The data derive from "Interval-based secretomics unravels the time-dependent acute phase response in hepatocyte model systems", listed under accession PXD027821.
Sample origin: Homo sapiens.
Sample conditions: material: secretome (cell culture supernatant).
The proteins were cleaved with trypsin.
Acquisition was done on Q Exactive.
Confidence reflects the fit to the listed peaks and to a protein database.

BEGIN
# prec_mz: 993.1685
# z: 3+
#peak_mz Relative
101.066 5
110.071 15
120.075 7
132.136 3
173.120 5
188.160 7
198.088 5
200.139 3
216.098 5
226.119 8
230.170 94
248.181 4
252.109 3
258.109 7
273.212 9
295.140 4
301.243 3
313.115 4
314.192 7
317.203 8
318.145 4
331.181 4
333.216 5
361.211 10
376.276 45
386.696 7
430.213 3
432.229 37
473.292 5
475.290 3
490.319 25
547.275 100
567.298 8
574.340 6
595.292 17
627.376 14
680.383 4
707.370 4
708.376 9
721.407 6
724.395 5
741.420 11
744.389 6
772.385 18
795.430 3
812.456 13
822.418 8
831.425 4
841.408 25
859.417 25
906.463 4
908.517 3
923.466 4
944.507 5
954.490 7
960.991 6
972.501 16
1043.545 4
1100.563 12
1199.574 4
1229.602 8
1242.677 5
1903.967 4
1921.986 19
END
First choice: [TMT6plex]-MADPQSIQESQNLSM[Oxidation]FLANHNK[TMT6plex]
Match confidence: near certain
Precursor error: -0.1 ppm
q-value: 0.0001
Source protein: Cytoplasmic FMR1-interacting protein 1 (CYFIP1, Q7L576)
Interpreted peaks: 376.276 (y(1)); 490.319 (y(2)); 627.376 (y(3)); 314.192 (y(3)(2+)); 741.420 (y(4)); 812.456 (y(5)); 361.211 (b(1)); 547.275 (b(3)); 772.385 (b(5)); 859.417 (b(6)); 972.501 (b(7)); 1100.563 (b(8)); 1229.602 (b(9)); 473.292 (y(2)-NH3); 724.395 (y(4)-NH3); 795.430 (y(5)-NH3); 908.517 (y(6)-NH3); 1242.677 (y(9)-CH4SO); 841.408 (b(6)-H2O); 954.490 (b(7)-H2O); 333.216 (a(1)); 744.389 (a(5)); 831.425 (a(6)); 944.507 (a(7)); 198.088 (int(QS-H2O)); 216.098 (int(QS)); 226.119 (int(PQ)); 252.109 (int(NH)); 258.109 (int(QE)); 110.071 (immonium H); 230.170 (tag ion)